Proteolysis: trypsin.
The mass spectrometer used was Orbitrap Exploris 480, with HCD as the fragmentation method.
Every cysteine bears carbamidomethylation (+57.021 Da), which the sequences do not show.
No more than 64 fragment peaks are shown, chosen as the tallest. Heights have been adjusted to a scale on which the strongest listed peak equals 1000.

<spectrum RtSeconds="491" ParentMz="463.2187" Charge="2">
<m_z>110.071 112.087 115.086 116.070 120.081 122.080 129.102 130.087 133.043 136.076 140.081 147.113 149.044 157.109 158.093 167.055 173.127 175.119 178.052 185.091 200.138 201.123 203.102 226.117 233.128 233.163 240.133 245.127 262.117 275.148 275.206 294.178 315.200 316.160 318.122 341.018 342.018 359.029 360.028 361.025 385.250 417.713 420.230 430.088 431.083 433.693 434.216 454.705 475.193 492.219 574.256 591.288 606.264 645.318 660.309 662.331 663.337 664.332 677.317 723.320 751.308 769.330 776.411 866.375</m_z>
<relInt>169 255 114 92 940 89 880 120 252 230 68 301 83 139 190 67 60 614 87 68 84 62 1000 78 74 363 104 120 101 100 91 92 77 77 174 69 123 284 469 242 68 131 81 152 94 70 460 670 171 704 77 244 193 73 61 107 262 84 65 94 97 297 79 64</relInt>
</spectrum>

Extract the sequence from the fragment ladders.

For precursor m/z 463.2187 and charge 2+: neutral mass 924.423 Da.

y ladder, read from the C-terminal end, beginning with water plus a proton (19.018):
y1 175.119: +156.101 = R
y3 434.216: +259.097 = possibly C(+57.02) + V, or M + Q (order not shown)
y5 606.264: +172.048 = possibly D + G (order not shown)
y6 769.330: +163.066 = Y
From: last y ion; to: whole peptide (MH+); difference: 156.10 = R

For the b series, read from the N-terminus and start from a proton (1.007):
b? 492.219: +491.212 = an unread stretch
b? 591.288: +99.069 = V
Mass difference, last b ion to MH+ minus H2O: 316.13 = possibly C(+57.02) + R (order not shown)

Between the cleavages of b 591.288 and y 175.119, by the precursor mass: 160.03 = C(+57.02)

Putting the steps together: RY(172.048 Da)VCR. This is not a full sequence.

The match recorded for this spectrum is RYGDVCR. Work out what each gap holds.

GD weighs 172.048, for the gap of 172.048.
Peptide mass: 924.424 Da (calculated).

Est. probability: 99%
Annotated peaks:
492.219: b_4
454.705: prec-NH3 2+
175.119: y_1
434.216: y_3
769.330: y_6
112.087: immonium R-NH3
133.043: immonium C(cam)
591.288: b_5
136.076: immonium Y
606.264: y_5
158.093: y_1-NH3
318.122: y_2-NH3
475.193: b_4-NH3
157.109: y_1-H2O
574.256: b_5-NH3